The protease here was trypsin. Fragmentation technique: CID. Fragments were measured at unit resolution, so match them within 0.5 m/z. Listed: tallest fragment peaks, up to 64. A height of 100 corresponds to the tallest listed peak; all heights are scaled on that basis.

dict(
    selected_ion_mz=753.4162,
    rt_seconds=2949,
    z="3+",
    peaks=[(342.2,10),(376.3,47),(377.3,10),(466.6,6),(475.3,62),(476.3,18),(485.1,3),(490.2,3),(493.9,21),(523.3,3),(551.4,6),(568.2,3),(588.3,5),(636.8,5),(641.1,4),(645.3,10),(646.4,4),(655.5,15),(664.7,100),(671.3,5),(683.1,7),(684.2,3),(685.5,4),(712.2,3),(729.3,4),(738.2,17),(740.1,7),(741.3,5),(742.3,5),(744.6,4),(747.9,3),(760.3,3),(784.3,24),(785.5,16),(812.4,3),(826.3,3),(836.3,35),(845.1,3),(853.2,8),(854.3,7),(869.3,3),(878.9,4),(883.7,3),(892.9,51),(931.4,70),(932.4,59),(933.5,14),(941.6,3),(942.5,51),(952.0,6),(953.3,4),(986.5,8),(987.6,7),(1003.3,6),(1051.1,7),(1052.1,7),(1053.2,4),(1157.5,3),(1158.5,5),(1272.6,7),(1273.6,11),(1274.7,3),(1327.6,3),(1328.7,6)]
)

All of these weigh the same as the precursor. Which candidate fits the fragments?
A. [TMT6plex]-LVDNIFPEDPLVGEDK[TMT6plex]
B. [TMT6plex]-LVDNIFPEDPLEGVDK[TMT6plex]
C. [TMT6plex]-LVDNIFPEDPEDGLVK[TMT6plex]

Best fit: C
Ion types: b and y; matched: 12 for A, 12 for B and 16 for C.

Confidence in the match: near certain, 99%
Peak annotations: 376.3 = y1 +K[TMT6plex] | 475.3 = y2 +V | 588.3 = y3 +L | 645.3 = y4 +G | 760.3 = y5 +D | 986.5 = y7 +PE | 493.9 = y7 2+ | 551.4 = y8 2+ +D | 1327.6 = y10 +PE | 664.7 = y10 2+ | 738.2 = y11 2+ +F | 671.3 = b4 | 784.3 = b5 +I | 931.4 = b6 +F | 1157.5 = b8 +PE | 1272.6 = b9 +D | 636.8 = b9 2+ | 836.3 = b13 2+ | 892.9 = b14 2+ +L | 655.5 = y10-H2O 2+ | 377.3 = y1 13C | 476.3 = y2 13C | 646.4 = y4 13C